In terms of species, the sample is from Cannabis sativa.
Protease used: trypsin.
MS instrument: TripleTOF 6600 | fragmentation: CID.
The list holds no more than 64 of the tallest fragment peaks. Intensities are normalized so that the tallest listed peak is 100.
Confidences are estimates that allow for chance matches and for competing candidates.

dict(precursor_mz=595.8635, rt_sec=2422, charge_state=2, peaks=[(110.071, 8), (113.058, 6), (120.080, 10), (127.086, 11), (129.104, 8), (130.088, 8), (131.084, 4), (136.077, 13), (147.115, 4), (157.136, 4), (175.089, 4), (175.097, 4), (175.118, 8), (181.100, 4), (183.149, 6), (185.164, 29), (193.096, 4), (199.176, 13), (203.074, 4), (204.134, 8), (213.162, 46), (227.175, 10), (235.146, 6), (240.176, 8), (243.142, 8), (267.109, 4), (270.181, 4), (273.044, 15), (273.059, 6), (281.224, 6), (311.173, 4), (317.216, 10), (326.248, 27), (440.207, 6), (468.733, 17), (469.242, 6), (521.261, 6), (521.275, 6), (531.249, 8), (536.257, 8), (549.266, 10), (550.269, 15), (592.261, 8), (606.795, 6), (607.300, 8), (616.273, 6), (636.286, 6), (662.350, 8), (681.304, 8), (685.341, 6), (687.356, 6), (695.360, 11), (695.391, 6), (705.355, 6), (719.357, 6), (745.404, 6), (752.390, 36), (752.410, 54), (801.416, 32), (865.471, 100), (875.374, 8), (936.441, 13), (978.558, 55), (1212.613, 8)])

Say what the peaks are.
147.115 (y(1)); 204.134 (y(2)); 317.216 (y(3)); 695.360 (y(7)); 752.390 (y(8)); 865.471 (y(9)); 978.558 (y(10)); 213.162 (b(2)); 326.248 (b(3)); 130.088 (y(1)-17); 185.164 (a(2)); 227.175 (LI internal); 136.077 (immonium Y)

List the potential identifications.
VLIIGGTGYIGK
Reliability: 99%